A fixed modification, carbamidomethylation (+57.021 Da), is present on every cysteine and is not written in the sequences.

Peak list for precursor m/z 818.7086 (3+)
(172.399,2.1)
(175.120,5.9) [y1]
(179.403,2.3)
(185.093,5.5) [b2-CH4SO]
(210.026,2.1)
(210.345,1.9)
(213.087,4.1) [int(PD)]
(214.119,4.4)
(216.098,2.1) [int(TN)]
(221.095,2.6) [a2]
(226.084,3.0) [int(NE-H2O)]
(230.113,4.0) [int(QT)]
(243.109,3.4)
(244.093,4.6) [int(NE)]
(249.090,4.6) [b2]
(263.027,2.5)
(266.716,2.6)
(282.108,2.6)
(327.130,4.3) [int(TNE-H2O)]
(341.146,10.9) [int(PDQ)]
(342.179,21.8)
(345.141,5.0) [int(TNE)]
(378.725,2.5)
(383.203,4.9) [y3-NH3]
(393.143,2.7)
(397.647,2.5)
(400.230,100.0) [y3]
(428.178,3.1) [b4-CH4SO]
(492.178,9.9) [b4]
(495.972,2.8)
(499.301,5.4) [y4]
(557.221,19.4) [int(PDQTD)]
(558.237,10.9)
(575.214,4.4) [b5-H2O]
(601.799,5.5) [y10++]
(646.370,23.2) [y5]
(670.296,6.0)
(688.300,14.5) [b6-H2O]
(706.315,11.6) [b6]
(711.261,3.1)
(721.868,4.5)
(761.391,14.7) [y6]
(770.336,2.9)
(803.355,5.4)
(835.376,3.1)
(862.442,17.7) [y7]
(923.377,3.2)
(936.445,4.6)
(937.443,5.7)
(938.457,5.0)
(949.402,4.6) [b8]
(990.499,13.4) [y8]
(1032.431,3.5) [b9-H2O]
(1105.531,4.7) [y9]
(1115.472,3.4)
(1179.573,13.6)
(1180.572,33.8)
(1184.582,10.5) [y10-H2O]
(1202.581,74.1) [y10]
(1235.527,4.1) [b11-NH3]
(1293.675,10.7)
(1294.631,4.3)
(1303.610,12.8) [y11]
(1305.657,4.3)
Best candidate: M(ox)TNETIDQTTTPDQTDFVPQR (confident)
Precursor error: +0.9 ppm
Share of listed intensity explained: 70%
Bonds covered: 14 of 20
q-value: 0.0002
Organism: Helicobacter pylori
Neutral mass: 2453.104 Da

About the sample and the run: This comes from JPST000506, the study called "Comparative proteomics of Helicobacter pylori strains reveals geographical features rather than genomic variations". Recorded for this sample: organism: Helicobacter pylori. Digest: trypsin.